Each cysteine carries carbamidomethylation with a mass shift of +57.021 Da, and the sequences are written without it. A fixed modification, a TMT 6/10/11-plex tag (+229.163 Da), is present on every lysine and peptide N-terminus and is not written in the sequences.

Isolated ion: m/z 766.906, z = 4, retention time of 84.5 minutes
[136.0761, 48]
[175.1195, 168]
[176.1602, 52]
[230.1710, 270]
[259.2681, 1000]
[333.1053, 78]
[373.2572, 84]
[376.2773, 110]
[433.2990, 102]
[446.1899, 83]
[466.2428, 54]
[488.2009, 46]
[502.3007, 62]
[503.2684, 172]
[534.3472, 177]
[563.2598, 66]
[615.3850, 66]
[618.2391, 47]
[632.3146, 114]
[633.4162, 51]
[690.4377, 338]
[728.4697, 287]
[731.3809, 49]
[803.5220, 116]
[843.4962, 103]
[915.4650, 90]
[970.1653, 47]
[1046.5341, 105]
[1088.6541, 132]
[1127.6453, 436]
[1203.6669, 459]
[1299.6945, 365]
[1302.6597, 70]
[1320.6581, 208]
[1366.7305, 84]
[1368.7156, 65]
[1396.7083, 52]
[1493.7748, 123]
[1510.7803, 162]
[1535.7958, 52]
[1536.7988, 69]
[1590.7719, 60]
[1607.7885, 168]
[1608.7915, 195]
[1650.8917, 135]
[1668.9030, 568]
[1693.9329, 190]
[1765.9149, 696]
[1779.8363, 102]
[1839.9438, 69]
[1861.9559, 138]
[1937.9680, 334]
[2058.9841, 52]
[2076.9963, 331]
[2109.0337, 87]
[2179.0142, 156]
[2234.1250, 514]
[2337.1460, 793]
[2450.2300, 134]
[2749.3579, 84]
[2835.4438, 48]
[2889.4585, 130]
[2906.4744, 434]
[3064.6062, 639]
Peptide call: SADEVKDYQRN(+0.98)GDGGGIDLLEVVR - 0.95
Monoisotopic mass: 3063.5879 Da
Share of listed intensity explained: 47%
Cleavages seen: 15 of 23
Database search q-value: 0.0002
Taxon: Bacillus subtilis
Neutral mass: 3063.595 Da
Annotated peaks: {"136.0761": "imm(Y)", "175.1195": "y1", "230.1710": "tag ion", "373.2572": "y3", "502.3007": "y4", "503.2684": "b3", "563.2598": "int(DYQR)", "615.3850": "y5", "632.3146": "b4", "728.4697": "y6", "731.3809": "b5", "843.4962": "y7", "1127.6453": "y11", "1203.6669": "b7", "1299.6945": "y13", "1366.7305": "b8", "1396.7083": "y14-H2O", "1650.8917": "b10", "1765.9149": "b11", "1861.9559": "y17", "1937.9680": "b13", "2109.0337": "b16", "2337.1460": "b18", "2450.2300": "b19", "3064.6062": "prec"}

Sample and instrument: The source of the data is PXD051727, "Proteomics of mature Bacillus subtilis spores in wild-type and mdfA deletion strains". This sample is of Bacillus subtilis PY79 origin. Enzyme used for proteolysis: trypsin. Mass spectrometer used: Orbitrap Fusion.